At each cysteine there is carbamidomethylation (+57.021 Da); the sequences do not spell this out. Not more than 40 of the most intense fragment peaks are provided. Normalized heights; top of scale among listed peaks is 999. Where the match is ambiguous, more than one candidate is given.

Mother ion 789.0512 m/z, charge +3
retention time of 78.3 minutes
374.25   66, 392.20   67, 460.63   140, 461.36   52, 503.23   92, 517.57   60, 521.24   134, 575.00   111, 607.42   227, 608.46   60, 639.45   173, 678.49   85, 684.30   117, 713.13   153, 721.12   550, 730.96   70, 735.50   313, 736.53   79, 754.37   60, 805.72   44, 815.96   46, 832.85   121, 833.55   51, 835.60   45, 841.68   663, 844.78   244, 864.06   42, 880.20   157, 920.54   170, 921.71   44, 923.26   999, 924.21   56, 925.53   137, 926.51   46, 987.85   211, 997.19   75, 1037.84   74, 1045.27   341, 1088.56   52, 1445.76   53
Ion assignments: b3-H2O = 374.25, b3 = 392.20, b4-H2O = 503.23, y10++ = 517.57, b4 = 521.24, y11++ = 575.00, y5 = 607.42, y5 isotope = 608.46, y12++ = 639.45, y6 = 678.49, b5 = 684.30, y13++ = 721.12, y19+++ = 730.96, y7 = 735.50, y7 isotope = 736.53, b13++ = 815.96, b14-H2O++ = 835.60, y15++ = 841.68, b14++ = 844.78, b15++ = 880.20, y9 = 920.54, y9 isotope = 921.71, y16++ = 923.26, b7 = 925.53, b7 isotope = 926.51, y17++ = 987.85, b17++ = 997.19, y18++ = 1045.27, b8 = 1088.56, b11 = 1445.76
Likeliest peptide: (fo)-FTDEYQLYEDIGKGAFSVVR
Posterior probability: 0.85
Runners-up: another sequence or form (0.15)
Modifications: formylation on the N-terminus; Elemental formula: C108H157N25O35; Theoretical neutral mass: 2364.1274 Da; Mass error: +1.8 ppm; Intensity explained: 87%; Cleavages seen: 14 of 19; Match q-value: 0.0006; Order not shown by the fragments: Q6-L7, G12-K13, F16-S17, V18-R20

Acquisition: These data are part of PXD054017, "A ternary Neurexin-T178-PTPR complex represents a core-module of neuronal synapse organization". The study covers Mus musculus and Rattus norvegicus. Conditions of this sample: material: brain membrane fraction; treatment: affinity purification with anti-RTN4R; method: Orbitrap Elite, CID top10. Proteolysis: trypsin. Low-resolution MS/MS; allow 0.5 m/z on fragment masses.